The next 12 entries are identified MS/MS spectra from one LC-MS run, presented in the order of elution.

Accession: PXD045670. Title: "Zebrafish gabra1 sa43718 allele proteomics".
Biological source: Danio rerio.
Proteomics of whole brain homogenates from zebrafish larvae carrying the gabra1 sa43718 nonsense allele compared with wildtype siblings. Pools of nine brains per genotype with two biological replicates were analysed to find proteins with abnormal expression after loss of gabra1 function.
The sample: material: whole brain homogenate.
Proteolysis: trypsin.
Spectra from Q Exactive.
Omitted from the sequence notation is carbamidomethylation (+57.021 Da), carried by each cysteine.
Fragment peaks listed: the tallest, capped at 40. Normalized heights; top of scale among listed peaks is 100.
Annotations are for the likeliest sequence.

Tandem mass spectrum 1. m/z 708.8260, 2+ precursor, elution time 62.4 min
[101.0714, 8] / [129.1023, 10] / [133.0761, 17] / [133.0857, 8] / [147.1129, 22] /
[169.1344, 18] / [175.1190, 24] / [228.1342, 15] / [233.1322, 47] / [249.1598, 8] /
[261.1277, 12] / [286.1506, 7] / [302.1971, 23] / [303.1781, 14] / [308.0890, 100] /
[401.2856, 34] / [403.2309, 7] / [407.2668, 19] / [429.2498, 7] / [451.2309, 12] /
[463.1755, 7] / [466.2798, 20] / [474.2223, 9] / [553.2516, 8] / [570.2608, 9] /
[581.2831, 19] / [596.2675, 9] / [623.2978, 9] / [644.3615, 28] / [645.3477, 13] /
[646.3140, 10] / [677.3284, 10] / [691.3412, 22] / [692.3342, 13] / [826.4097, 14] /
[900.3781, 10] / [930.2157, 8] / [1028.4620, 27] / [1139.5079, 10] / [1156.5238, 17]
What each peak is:
* 233.1322 = a2
* 1028.4620 = y9
* 147.1129 = y1
* 466.2798 = y3
* 1156.5238 = y10
* 826.4097 = y7
* 261.1277 = b2
* 129.1023 = y1-H2O
* 1139.5079 = y10-NH3
* 570.2608 = y10-NH3 2+
* 101.0714 = Q immonium
ID: M[Oxidation]IQSDTSGDYRK
Confidence: 0.90
Mods: oxidation on M1
Mass error: +1.7 ppm
Protein match: Annexin (anxa5b, Q803A1)
Order not fixed by the main ion series: M1-I2, S4-D5, T6-D9, Y10-R11

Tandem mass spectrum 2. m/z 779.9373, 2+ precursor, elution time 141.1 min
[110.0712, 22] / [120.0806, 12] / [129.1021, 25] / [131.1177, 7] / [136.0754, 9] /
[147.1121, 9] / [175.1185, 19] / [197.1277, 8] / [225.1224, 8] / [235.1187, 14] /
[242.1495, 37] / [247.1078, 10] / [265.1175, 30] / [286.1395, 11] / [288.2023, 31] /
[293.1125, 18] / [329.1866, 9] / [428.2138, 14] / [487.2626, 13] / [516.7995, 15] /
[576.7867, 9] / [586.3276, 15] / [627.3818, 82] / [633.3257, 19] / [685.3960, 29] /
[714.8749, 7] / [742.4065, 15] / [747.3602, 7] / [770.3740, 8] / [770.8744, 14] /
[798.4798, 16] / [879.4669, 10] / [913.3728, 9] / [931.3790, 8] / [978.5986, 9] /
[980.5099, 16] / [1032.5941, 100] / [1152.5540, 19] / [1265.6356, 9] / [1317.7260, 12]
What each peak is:
* 1032.5941 = y10
* 242.1495 = b2
* 685.3960 = y7
* 110.0712 = H immonium
* 175.1185 = y1
* 798.4798 = y8
* 516.7995 = y10 2+
* 586.3276 = y6
* 428.2138 = b4
* 235.1187 = int. PH
* 487.2626 = y5
* 1317.7260 = y13
* 286.1395 = int. ADV
* 225.1224 = b2-NH3
* 197.1277 = int. VP
* 714.8749 = y14-NH3 2+
ID: LQADVPHIVVGTPGR
Confidence: 0.99
Mods: none
Mass error: -1.7 ppm
Protein match: RNA helicase (eif4a1a, Q802C9)
Order not fixed by the main ion series: L1-Q2, A3-D4, P6-H7, G11-G14
Probable second peptide in the scan: EYLGDTHDPIEIR (2+, m/z 779.38): y2 288.2023, b2 293.1125, y5 627.3818, y6 742.4065, y7 879.4669, b8 931.3790, y8 980.5099, y10 1152.5540

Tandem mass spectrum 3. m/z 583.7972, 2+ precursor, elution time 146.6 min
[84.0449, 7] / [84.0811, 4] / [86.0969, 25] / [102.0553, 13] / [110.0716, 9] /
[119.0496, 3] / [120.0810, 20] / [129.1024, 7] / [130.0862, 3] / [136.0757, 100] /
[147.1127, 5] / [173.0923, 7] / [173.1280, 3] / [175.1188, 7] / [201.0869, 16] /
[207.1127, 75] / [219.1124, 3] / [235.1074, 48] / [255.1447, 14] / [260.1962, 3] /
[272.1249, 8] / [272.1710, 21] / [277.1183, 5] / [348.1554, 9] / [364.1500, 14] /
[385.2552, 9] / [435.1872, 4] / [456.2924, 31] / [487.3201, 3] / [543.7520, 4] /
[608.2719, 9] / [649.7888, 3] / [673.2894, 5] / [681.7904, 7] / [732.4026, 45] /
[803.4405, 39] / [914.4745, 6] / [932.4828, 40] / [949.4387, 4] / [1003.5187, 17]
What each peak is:
* 136.0757 = Y immonium
* 207.1127 = a2
* 235.1074 = b2
* 732.4026 = y6
* 932.4828 = y8
* 803.4405 = y7
* 456.2924 = y4
* 86.0969 = L/I immonium
* 272.1710 = y2
* 120.0810 = F immonium
* 1003.5187 = y9
* 201.0869 = int. AE
* 255.1447 = y2-NH3
* 364.1500 = b3
* 102.0553 = E immonium
* 385.2552 = y3
* 348.1554 = int. EAF
* 272.1249 = int. AEA
* 84.0449 = E-H2O immonium
* 175.1188 = y1
* 173.0923 = int. AE-CO
* 914.4745 = y8-H2O
* 277.1183 = int. FE
* 435.1872 = b4
* 219.1124 = int. AF
ID: YAEAFEALPR
Confidence: 0.99
Mods: none
Mass error: +2.6 ppm
Protein match: T-complex protein 1 subunit theta isoform X1 (cct8, A0ACD6B7F7)
Order not fixed by the main ion series: F5-E6

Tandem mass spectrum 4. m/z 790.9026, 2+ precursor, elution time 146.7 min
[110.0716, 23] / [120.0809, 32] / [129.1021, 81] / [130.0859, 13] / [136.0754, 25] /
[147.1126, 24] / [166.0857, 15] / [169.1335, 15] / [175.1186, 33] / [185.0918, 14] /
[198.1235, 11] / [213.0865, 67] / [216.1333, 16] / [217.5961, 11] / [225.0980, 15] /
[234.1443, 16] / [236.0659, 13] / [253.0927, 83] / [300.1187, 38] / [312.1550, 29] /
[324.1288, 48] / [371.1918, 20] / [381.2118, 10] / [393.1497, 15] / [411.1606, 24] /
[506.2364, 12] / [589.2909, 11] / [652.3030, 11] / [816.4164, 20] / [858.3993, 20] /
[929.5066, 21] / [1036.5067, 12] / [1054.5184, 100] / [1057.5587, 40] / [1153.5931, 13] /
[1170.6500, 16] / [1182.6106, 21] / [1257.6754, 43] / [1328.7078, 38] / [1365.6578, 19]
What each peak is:
* 1054.5184 = y9
* 129.1021 = y1-H2O
* 300.1187 = int. SPD
* 120.0809 = F immonium
* 312.1550 = int. PDV
* 147.1126 = y1
* 858.3993 = y7
* 1365.6578 = y12
* 234.1443 = y2
* 216.1333 = b2
* 130.0859 = y1-NH3
* 1153.5931 = y10
* 1036.5067 = y9-H2O
* 198.1235 = b2-H2O
* 381.2118 = y3
ID: KSPDVPVNFSEFSK
Confidence: 0.99
Mods: none
Mass error: +1.5 ppm
Protein match: High mobility group protein B2 (hmgb2b, Q66IB6)
Order not fixed by the main ion series: K1-S2, P3-D4, P6-V7, N8-E11
Probable second peptide in the scan: DHASIQINIAEVDR (2+, m/z 790.91): y1 175.1186, b2 253.0927, b3 324.1288, b4 411.1606, y5 589.2909, b6 652.3030, y7 816.4164, y8 929.5066, y9 1057.5587, y10 1170.6500, y11 1257.6754, y12 1328.7078

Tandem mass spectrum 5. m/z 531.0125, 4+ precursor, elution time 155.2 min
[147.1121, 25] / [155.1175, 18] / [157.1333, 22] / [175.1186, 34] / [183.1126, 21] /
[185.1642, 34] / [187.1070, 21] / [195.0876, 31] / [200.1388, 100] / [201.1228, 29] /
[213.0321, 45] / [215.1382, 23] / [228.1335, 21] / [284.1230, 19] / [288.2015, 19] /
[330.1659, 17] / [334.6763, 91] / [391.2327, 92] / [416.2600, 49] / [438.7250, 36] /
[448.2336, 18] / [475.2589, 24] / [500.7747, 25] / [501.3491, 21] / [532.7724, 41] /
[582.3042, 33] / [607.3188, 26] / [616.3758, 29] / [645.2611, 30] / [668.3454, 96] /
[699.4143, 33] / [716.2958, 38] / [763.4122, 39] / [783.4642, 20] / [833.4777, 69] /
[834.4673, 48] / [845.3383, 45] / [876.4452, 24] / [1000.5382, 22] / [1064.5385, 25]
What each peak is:
* 845.3383 = b8
* 532.7724 = y9 2+
* 763.4122 = y6
* 716.2958 = b7
* 699.4143 = y6-CH4SO
* 582.3042 = y10 2+
* 195.0876 = b2
* 645.2611 = b6
* 616.3758 = y5
* 147.1121 = y1
* 500.7747 = y9-CH4SO 2+
* 1064.5385 = y9
* 475.2589 = y8 2+
* 1000.5382 = y9-CH4SO
* 501.3491 = y4
ID: GHYTEGAELVDSVM[Oxidation]DVVRK
Confidence: 0.99
Mods: oxidation on M14
Mass error: +0.0 ppm
Order not fixed by the main ion series: G1-H2, Y3-G6, S12-V13, V16-R18

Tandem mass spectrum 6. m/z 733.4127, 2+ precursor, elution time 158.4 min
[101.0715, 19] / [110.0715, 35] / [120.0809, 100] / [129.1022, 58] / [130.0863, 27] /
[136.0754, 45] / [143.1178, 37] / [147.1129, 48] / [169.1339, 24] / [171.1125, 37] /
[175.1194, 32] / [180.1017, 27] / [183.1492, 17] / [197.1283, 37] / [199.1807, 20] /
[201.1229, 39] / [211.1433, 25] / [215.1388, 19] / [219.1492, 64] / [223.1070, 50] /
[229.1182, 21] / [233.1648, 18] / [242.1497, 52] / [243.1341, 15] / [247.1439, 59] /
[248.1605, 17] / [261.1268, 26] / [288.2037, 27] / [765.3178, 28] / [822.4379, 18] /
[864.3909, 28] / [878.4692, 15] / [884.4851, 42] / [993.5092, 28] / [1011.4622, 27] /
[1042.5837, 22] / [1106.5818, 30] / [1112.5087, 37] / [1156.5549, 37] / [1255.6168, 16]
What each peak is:
* 120.0809 = F immonium
* 219.1492 = a2
* 247.1439 = b2
* 129.1022 = y1-H2O
* 147.1129 = y1
* 1106.5818 = y10
* 130.0863 = y1-NH3
* 1042.5837 = y10-CH4SO
* 822.4379 = y7
* 248.1605 = y2
ID: VFIGNLNTM[Oxidation]LVTK
Confidence: 0.90
Mods: oxidation on M9
Mass error: +6.7 ppm
Order not fixed by the main ion series: V1-F2, G4-L6, N7-V11

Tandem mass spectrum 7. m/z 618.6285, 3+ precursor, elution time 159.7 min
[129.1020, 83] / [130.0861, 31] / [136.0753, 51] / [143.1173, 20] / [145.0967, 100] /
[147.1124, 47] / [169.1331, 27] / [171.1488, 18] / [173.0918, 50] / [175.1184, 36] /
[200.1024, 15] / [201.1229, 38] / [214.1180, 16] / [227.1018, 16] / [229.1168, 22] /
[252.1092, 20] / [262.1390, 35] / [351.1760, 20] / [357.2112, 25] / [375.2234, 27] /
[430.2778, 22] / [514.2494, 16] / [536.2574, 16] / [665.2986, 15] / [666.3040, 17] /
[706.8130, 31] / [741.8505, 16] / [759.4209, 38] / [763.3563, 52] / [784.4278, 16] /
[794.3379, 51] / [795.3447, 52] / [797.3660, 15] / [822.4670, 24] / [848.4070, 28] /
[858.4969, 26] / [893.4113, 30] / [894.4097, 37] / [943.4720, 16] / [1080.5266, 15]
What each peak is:
* 145.0967 = a2
* 129.1020 = y1-H2O
* 136.0753 = Y immonium
* 173.0918 = b2
* 147.1124 = y1
* 262.1390 = y2
* 130.0861 = y1-NH3
* 375.2234 = y3
* 357.2112 = y3-H2O
* 741.8505 = y11 2+
* 943.4720 = y7
* 797.3660 = y12-NH3 2+
* 1080.5266 = y8
ID: TAAQCLEHYEYLLDK
Confidence: 0.99
Mods: only the fixed ones
Mass error: -1.6 ppm
Protein match: Cell division cycle 5-like protein isoform X1 (cdc5l, A0AC58HMF3)
Order not fixed by the main ion series: T1-A2, A3-Q4, C5-E7, Y9-L12
Probable second peptide in the scan: NHVNAEEVVVGDLVEVK (3+, m/z 617.33): b2 252.1092, b3 351.1760, b5 536.2574, b6 665.2986, y7 759.4209, b7 794.3379, y8 858.4969, b8 893.4113

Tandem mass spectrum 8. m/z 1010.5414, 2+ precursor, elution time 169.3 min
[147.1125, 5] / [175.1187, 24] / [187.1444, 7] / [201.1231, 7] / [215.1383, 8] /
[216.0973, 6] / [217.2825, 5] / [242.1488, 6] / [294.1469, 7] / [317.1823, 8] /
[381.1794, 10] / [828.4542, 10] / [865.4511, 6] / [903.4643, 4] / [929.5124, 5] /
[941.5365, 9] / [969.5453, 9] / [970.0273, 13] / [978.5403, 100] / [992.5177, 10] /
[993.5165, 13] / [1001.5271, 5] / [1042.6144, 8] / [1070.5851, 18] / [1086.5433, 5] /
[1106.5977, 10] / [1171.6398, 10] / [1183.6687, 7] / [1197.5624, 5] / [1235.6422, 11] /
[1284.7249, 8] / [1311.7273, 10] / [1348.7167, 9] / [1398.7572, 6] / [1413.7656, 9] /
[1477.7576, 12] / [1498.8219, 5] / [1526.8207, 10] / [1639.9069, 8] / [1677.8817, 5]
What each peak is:
* 978.5403 = precursor-CH4SO 2+
* 1070.5851 = b9
* 828.4542 = b7
* 1526.8207 = b13
* 381.1794 = y3
* 1311.7273 = b11
* 941.5365 = b8
* 1639.9069 = b14
* 317.1823 = y3-CH4SO
* 294.1469 = y2
* 1183.6687 = b10
* 1398.7572 = b12
* 147.1125 = y1
* 1001.5271 = precursor-H2O 2+
* 1498.8219 = a13
ID: RTLQSLEIELQSQLSM[Oxidation]K
Confidence: 0.99
Mods: oxidation on M16
Mass error: +0.6 ppm
Order not fixed by the main ion series: R1-E7

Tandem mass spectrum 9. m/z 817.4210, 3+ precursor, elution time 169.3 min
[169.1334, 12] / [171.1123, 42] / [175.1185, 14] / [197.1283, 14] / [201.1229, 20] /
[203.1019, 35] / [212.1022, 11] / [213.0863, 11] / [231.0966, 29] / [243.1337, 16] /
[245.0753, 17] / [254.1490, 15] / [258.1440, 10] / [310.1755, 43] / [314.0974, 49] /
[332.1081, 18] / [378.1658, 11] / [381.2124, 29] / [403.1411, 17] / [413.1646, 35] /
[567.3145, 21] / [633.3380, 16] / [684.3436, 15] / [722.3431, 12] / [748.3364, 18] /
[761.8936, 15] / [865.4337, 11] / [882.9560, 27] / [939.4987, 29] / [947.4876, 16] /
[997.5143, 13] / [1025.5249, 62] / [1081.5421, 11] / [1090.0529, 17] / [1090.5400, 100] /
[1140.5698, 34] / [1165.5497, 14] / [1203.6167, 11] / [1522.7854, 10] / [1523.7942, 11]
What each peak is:
* 1025.5249 = y18 2+
* 310.1755 = y2
* 171.1123 = b2
* 1140.5698 = y20 2+
* 939.4987 = y16 2+
* 381.2124 = y3
* 882.9560 = y15 2+
* 567.3145 = y5
* 1090.0529 = y19 2+
* 254.1490 = b3-H2O
* 761.8936 = y13 2+
* 1081.5421 = y19-NH3 2+
* 1523.7942 = y13 M+1
* 258.1440 = int. SVA
* 1522.7854 = y13
ID: AVTEGDIELSNEERNLLSVAYK
Confidence: 0.90
Mods: none
Mass error: +3.1 ppm
Protein match: Tyrosine 3-monooxygenase/tryptophan 5-monooxygenase activation protein, beta polypeptide like (ywhabl, Q6PC82)
Order not fixed by the main ion series: A1-V2, G5-D6, E8-L9, S10-L17, S18-V19, Y21-K22

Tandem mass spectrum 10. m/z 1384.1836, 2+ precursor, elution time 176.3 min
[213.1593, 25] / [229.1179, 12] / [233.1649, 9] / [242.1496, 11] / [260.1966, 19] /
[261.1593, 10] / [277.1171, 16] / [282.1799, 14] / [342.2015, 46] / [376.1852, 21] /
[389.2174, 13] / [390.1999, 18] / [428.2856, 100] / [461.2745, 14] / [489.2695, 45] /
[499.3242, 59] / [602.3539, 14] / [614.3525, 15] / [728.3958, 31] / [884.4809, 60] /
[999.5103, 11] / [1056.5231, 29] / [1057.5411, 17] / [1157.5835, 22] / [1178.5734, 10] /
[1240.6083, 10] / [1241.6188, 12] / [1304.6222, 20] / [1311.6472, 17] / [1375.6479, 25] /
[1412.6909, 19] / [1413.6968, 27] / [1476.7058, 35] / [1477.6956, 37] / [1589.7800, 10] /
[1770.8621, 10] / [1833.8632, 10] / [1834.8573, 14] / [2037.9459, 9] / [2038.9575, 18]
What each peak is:
* 428.2856 = y4
* 884.4809 = y9
* 499.3242 = y5
* 342.2015 = b3
* 489.2695 = b4
* 1476.7058 = y15
* 728.3958 = y7
* 1056.5231 = y11
* 1375.6479 = y14
* 213.1593 = b2
* 1157.5835 = y12
* 376.1852 = int. VEF
* 1304.6222 = y13
* 260.1966 = y2
* 390.1999 = int. EFL
* 2038.9575 = y20 M+1
* 1311.6472 = y14-CH4SO
* 277.1171 = int. EF
* 614.3525 = y6
* 602.3539 = b5
* 461.2745 = a4
* 282.1799 = int. PAL
* 1834.8573 = y18 M+1
* 389.2174 = int. FLQ
* 1241.6188 = y13-CH4SO M+1
* 229.1179 = int. VE
* 999.5103 = y10
* 242.1496 = int. LQ
* 261.1593 = int. FL
* 1240.6083 = y13-CH4SO
* 1178.5734 = b10
* 1589.7800 = y16
* 1833.8632 = y18
* 2037.9459 = y20
* 233.1649 = int. FL-CO
ID: IVEFLQGFDEITAM[Oxidation]TGDGVNDAPALK
Confidence: 0.99
Mods: oxidation on M14
Mass error: +3.8 ppm
Order not fixed by the main ion series: I1-V2, G7-F8, D9-E10, G18-V19, P23-A24, L25-K26

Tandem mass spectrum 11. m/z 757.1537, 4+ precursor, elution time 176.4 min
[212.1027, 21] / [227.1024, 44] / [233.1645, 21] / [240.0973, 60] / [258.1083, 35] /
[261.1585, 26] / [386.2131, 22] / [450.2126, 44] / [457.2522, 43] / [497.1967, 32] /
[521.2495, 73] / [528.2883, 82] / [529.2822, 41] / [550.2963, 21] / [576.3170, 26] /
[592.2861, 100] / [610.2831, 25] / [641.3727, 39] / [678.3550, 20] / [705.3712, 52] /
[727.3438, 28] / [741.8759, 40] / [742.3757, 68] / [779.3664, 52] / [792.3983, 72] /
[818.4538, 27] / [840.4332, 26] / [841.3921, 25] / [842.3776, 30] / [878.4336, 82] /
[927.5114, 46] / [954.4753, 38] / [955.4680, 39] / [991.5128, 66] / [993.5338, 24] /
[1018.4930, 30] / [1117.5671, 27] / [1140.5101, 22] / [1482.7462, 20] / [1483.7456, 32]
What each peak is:
* 792.3983 = b8
* 742.3757 = y15 2+ M+1
* 741.8759 = y15 2+
* 954.4753 = y10
* 1483.7456 = y15 M+1
* 727.3438 = y8
* 1117.5671 = b11-H2O
* 261.1585 = y2
* 841.3921 = y9
* 550.2963 = b5
* 678.3550 = b7
* 1482.7462 = y15
ID: HIADLAGNTELVLPVPAFNVINGGSHAGNK
Confidence: 0.90
Mods: none
Mass error: +2.5 ppm
Protein match: phosphopyruvate hydratase (eno2, Q6GQM9)
Order not fixed by the main ion series: H1-L5, A6-G7, T9-V15, P16-V20, G23-G28, N29-K30

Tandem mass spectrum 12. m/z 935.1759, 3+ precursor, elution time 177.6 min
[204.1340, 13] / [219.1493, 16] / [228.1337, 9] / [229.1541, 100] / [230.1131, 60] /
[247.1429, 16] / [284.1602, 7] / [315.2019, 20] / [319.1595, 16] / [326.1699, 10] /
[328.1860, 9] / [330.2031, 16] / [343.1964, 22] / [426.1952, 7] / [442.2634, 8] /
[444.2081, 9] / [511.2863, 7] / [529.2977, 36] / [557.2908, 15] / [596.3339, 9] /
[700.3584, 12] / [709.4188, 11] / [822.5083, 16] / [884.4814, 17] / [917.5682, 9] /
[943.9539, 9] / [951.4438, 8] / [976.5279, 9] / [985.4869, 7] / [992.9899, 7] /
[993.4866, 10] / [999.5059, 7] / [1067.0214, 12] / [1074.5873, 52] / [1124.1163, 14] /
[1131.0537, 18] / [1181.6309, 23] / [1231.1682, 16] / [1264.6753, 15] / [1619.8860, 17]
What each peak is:
* 230.1131 = b3
* 1074.5873 = y21 2+
* 529.2977 = y5
* 1181.6309 = y23 2+
* 343.1964 = b4
* 315.2019 = a4
* 884.4814 = y9
* 1231.1682 = y24 2+
* 319.1595 = y3
* 557.2908 = b6
* 1124.1163 = y22 2+
* 204.1340 = y2
* 700.3584 = y7
* 326.1699 = int. PID
* 976.5279 = y19 2+
* 328.1860 = int. IVD
* 442.2634 = b5
* 999.5059 = y10
* 511.2863 = y5-H2O
ID: TGAIVDVPVGEELLGRVVDALGNPIDGK
Confidence: 0.90
Mods: none
Mass error: -2.4 ppm
Protein match: ATP synthase subunit alpha (atp5fa1, Q08BA1)
Order not fixed by the main ion series: T1-A3, P8-V9, G10-V18, A20-L21, G22-N23, P24-I25, G27-K28